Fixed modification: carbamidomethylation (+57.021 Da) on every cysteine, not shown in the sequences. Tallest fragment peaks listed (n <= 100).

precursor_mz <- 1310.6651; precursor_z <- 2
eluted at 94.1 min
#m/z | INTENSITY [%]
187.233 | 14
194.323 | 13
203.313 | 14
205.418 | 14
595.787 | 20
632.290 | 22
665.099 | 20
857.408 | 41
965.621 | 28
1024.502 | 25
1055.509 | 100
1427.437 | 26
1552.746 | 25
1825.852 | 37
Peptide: LDVTLGPVPEVSETQPTPQNQDQK
Certainty: 0.60
Not ruled out: nothing close
Neutral mass: 2619.316 Da
Peaks accounted for: 632.290 y5, 857.408 y7, 1055.509 y9, 1825.852 y16

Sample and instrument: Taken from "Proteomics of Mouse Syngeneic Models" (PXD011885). Material from Mus musculus was analysed. Protein cleavage by trypsin. Instrument and fragmentation method: Q Exactive, HCD.